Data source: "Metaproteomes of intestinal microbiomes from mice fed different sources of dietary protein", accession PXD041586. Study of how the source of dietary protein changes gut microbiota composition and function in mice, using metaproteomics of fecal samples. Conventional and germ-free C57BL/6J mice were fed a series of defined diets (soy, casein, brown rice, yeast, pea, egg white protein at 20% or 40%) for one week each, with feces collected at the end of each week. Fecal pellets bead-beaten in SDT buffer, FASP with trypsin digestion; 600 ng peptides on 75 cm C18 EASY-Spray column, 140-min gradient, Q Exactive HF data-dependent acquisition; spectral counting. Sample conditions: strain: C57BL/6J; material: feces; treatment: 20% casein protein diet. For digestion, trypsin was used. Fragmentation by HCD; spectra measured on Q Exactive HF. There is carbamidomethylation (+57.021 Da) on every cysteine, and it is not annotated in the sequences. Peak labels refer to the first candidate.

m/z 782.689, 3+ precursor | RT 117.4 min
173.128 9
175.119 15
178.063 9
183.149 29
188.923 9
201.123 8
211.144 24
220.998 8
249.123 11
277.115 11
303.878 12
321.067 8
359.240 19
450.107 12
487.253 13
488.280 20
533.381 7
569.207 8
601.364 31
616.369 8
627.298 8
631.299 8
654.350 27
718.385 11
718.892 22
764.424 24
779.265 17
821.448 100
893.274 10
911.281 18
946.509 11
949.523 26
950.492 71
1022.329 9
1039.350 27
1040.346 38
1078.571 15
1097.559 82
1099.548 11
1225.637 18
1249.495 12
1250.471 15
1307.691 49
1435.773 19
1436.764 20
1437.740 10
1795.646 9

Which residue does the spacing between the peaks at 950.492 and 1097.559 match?
They sit 147.067 apart, and that matches phenylalanine (F) (residue mass 147.068).

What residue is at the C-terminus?
Arginine [R].

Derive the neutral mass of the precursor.
Computed: 2345.045 Da. Method: (m/z − 1.00728) × 3.

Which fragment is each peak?
mz,ion
175.119,y1
359.240,y3
488.280,y4
601.364,y5
764.424,y6
821.448,y7
950.492,y8
1097.559,y9
1307.691,y11
654.350,y11²⁺
1039.350,b8
1249.495,b10
1022.329,b8-NH3
183.149,internal PL-CO
211.144,internal PL
249.123,internal FE-CO
277.115,internal FE
321.067,internal CC
450.107,internal CCE
487.253,internal EPLF

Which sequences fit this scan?
  KCCESNMEPLFEGYIEALR [high]

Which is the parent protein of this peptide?
Keratin, type II cuticular Hb1 (Krt81, Q9ERE2, Mus musculus), residues 145 to 163; it is shared, with other genes numbering 2.

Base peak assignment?
The annotation at m/z 821.448 is y7, which stands for the last 7 residues (GYIEALR), charge 1+.